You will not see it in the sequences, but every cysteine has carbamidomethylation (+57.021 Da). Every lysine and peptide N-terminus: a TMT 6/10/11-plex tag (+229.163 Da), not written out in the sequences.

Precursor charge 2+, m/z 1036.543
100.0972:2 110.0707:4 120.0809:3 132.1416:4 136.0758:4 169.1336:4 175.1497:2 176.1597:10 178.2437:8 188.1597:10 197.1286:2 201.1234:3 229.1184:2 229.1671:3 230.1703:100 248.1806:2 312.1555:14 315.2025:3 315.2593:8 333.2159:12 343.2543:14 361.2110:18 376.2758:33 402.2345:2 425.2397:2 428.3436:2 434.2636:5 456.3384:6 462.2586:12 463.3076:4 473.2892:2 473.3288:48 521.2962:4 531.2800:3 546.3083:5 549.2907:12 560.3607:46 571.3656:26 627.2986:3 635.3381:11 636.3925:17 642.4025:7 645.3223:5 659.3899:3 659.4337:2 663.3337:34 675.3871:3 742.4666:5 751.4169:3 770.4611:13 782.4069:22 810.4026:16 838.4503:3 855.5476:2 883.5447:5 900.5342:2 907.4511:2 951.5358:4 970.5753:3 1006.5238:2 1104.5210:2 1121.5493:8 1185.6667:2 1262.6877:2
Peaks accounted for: 376.2758 [y1 +K], 473.3288 [y2 +P], 636.3925 [y3 +Y], 751.4169 [y4 +D], 838.4503 [y5 +S], 951.5358 [y6 +L], 1262.6877 [y9 +PVD], 361.2110 [b1 +M], 462.2586 [b2 +T], 549.2907 [b3 +S], 663.3337 [b4 +N], 810.4026 [b5 +F], 907.4511 [b6 +P], 1006.5238 [b7 +V], 1121.5493 [b8 +D], 531.2800 [b3-H2O], 645.3223 [b4-H2O], 1104.5210 [b8-NH3], 333.2159 [a1], 434.2636 [a2], 521.2962 [a3], 635.3381 [a4], 782.4069 [a5], 169.1336 [internal PV-CO], 197.1286 [internal PV], 201.1234 [internal LS], 229.1184 [internal DL], 312.1555 [internal PVD], 425.2397 [internal PVDL], 627.2986 [internal PVDLSD], 120.0809 [F immonium], 136.0758 [Y immonium], 230.1703 [tag ion]
First choice: MTSNFPVDLSDYPK, firm
PTMs: only the fixed ones | Molecular formula: C88[13C]8H148N18[15N]2O28S | Theoretical neutral mass: 2071.0702 Da | Intensity explained: 66% | Protein match: Apolipoprotein B-100 (APOB, P04114) | Position in protein: 1189-1202 | Residues whose order the peaks leave open: none

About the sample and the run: Sample species: Homo sapiens. Sample conditions: material: secretome (cell culture supernatant). Digest: trypsin. The instrument in this experiment was Q Exactive.